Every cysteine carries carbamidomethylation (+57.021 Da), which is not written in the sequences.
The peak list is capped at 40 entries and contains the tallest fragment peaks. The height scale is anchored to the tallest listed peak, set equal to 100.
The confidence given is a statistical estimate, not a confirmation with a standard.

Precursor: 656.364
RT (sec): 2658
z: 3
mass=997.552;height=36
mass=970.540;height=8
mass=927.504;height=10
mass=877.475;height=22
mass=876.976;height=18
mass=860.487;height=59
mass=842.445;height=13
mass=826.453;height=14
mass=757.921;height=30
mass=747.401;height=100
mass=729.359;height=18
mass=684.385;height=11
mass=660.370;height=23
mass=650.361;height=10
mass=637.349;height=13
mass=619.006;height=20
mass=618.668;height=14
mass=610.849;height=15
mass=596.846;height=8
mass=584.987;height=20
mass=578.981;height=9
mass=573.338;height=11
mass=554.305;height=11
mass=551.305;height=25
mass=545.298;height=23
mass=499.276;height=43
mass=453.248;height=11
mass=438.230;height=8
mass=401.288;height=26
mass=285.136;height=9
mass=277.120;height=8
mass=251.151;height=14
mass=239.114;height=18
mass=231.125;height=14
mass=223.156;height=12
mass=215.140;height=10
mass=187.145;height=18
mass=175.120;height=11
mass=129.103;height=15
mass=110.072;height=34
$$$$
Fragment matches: Imm-H 110.072, y1 175.120, a2 187.145, b2 215.140, internal HL-CO 223.156, internal TH 239.114, internal HL 251.151, internal FE 277.120, internal HF 285.136, y3 401.288, b4 453.248, y9^2+ 499.276, b9-H2O^2+ 545.298, y14^3+ 551.305, b9^2+ 554.305, y5 573.338, y15^3+ 584.987, b10^2+ 610.849, y16^3+ 618.668, y16^3+ M+1 619.006, prec-H2O^3+ 650.361, y6 660.370, y12^2+ 684.385, b6 729.359, y7 747.401, y13^2+ 757.921, y14^2+ 826.453, b7 842.445, y8 860.487, y15^2+ 876.976, y15^2+ M+1 877.475, y16^2+ 927.504, b8 970.540, y9 997.552
Match: ITTHFELKHLSSGDLLR, high
Chemical formula: C88H143N25O26; Share of listed intensity explained: 91%; Species: Homo sapiens; Order not fixed by the main ion series: G13-D14

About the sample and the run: Source species: Homo sapiens. The protein sample was treated with trypsin for digestion. Fragmentation was carried out by HCD.